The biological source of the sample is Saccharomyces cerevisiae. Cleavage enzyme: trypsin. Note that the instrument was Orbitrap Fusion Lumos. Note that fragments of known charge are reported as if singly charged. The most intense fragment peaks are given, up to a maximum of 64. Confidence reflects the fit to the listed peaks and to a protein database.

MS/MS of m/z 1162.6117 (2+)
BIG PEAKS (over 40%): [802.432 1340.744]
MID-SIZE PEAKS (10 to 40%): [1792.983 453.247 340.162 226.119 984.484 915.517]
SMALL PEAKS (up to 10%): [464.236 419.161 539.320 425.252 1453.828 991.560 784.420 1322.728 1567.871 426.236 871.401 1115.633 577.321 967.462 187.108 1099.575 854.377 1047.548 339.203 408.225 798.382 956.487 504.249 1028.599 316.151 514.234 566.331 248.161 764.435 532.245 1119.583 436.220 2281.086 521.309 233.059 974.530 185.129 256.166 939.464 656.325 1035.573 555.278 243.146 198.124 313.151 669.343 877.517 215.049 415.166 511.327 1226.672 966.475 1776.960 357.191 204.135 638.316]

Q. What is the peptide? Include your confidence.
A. SVECLPQNIPQSLIPQISETK (99%)

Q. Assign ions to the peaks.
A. 187.108 = b2; 198.124 = internal-PQ-CO; 215.049 = internal-EC-H2O; 226.119 = internal-PQ; 233.059 = internal-EC; 248.161 = y2; 313.151 = internal-PQS; 316.151 = b3; 339.203 = internal-LPQ; 340.162 = internal-PQN; 419.161 = b4; 426.236 = internal-IPQS; 453.247 = internal-LPQN; 464.236 = y4; 504.249 = a5; 514.234 = b5-H2O; 532.245 = b5; 539.320 = internal-PQSLI; 555.278 = internal-PQISE; 577.321 = y5; 656.325 = internal-PQISET; 784.420 = y7-H2O; 802.432 = y7; 854.377 = b8-NH3; 871.401 = b8; 915.517 = y8; 956.487 = a9; 966.475 = b9-H2O; 967.462 = b9-NH3; 984.484 = b9; 1028.599 = y9; 1115.633 = y10; 1226.672 = y11-NH3; 1322.728 = y12-H2O; 1340.744 = y12; 1453.828 = y13; 1567.871 = y14; 1792.983 = y16

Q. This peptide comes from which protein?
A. Urea amidolyase (DUR1,2, P32528), residues 1239 to 1259.